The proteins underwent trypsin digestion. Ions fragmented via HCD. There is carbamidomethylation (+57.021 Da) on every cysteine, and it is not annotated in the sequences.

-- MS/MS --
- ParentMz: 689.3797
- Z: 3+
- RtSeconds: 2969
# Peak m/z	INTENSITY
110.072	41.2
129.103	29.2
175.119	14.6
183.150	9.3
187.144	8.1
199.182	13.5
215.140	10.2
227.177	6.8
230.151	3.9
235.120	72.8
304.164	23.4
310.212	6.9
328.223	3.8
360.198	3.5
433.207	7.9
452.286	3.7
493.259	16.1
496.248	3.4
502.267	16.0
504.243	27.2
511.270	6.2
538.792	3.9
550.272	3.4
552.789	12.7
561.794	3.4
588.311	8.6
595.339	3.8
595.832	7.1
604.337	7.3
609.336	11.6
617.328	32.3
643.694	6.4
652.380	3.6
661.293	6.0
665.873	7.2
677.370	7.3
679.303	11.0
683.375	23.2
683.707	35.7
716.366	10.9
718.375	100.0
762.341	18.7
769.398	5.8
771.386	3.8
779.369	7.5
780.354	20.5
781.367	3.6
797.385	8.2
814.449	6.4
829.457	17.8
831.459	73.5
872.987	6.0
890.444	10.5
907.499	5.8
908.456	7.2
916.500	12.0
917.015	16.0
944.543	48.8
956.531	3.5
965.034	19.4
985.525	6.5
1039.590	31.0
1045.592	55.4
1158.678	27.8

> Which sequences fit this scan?
* HPSVEETKLTLLTLAEER: 0.99

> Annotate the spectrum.
- y(1), 175.12
- y(2), 304.16
- y(3), 433.21
- y(4), 504.24
- y(5), 617.33
- y(6), 718.38
- y(7), 831.46
- y(8), 944.54
- y(9), 1045.59
- y(10), 1158.68
- y(15)++, 872.99
- y(16)++, 916.50
- y(17)++, 965.03
- y(17)+++, 643.69
- b(2), 235.12
- b(6), 679.30
- b(7), 780.35
- b(8), 908.46
- b(9)++, 511.27
- b(10)++, 561.79
- y(14)-H2O++, 814.45
- y(16)-H2O++, 907.50
- b(6)-H2O, 661.29
- b(7)-H2O, 762.34
- b(8)-H2O, 890.44
- b(9)-H2O++, 502.27
- b(10)-H2O++, 552.79
- b(11)-H2O++, 609.34
- b(12)-H2O++, 665.87
- p-H2O+++, 683.38
- p-NH3+++, 683.71
- LT-CO internal, 187.14
- LL-CO internal, 199.18
- LT internal, 215.14
- LL internal, 227.18
- TK internal, 230.15
- LTL-H2O internal, 310.21
- LTL internal, 328.22
- Imm-H, 110.07